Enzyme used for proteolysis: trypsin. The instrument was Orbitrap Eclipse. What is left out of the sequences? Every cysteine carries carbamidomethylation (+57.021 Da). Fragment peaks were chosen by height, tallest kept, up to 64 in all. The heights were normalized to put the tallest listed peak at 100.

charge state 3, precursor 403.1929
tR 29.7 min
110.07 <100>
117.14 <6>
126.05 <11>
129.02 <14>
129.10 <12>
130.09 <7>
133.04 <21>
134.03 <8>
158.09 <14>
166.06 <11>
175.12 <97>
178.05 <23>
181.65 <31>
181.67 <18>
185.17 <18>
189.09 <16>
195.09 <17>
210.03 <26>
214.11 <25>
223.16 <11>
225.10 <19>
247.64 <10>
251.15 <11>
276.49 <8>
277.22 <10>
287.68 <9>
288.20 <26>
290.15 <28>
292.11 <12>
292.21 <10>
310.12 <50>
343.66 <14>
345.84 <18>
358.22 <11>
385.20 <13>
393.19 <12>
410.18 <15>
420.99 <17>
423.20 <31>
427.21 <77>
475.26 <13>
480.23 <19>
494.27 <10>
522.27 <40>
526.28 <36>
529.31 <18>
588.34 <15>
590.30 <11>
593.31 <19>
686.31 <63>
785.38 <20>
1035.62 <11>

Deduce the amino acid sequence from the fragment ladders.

Taking the precursor at m/z 403.1929 with its charge of 3+, we get a neutral mass of 1206.557 Da.

y series | from C-terminus | start H2O + H+ (19.018):
y1 175.12: +156.10 = R
y2 290.15: +115.03 = D
y3 427.21: +137.06 = H
y4 526.28: +99.07 = V
y5 686.31: +160.03 = C(+57.02)
y6 785.38: +99.07 = V
From the end of the y ladder to the whole peptide (MH+): 422.18 = a gap, left open

b ions in order from the N-terminus, measured from a proton (1.007):
b? 310.12: +309.11 = a gap, left open
b? 423.20: +113.08 = L/I
b? 522.27: +99.07 = V

Combined: [309.11 Da]LVCVHDR. These steps give only the mass of each gap. L is written for L/I.

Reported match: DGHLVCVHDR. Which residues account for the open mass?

- DGH: calculated 309.107, observed 309.11
Calculated mass 1206.556 Da; observed 1206.557 Da.

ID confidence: 99%
Interpreted peaks: 175.12 -> y1 | 290.15 -> y2 | 427.21 -> y3 | 214.11 -> y3^2 | 526.28 -> y4 | 686.31 -> y5 | 343.66 -> y5^2 | 785.38 -> y6 | 393.19 -> y6^2 | 345.84 -> y8^3 | 310.12 -> b3 | 423.20 -> b4 | 522.27 -> b5 | 158.09 -> y1-NH3 | 410.18 -> y3-NH3 | 292.11 -> b3-H2O | 494.27 -> a5 | 195.09 -> int(GH) | 223.16 -> int(HL-CO) | 251.15 -> int(HL) | 110.07 -> H immonium | 133.04 -> C(cam) immonium